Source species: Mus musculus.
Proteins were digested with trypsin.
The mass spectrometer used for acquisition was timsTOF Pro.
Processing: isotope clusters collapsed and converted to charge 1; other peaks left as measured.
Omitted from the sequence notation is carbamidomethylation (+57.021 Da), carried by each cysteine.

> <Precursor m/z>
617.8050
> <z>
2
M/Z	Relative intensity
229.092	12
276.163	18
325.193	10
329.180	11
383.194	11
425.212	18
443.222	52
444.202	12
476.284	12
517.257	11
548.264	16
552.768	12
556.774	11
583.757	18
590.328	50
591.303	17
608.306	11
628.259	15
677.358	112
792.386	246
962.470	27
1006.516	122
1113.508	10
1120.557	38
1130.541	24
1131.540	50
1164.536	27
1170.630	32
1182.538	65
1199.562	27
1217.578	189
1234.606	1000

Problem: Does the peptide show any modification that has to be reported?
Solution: Yes. To be listed: hydroxyisobutyrylation on K3.

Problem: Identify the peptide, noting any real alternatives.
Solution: NNK(hib)DSNSLTR
Confidence: 90%

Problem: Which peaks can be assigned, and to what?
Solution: 276.163 (y2) | 476.284 (y4) | 590.328 (y5) | 677.358 (y6) | 792.386 (y7) | 1006.516 (y8) | 1120.557 (y9) | 229.092 (b2) | 443.222 (b3) | 425.212 (b3-H2O) | 628.259 (b5-NH3) | 1234.606 (p)

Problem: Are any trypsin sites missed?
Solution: The peptide contains none.

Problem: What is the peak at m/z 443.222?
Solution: m/z 443.222 is assigned as b3, that is, the first 3 residues (NNK), charge 1+.

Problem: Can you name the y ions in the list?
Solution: y2, y4, y5, y6, y7, y8 and y9.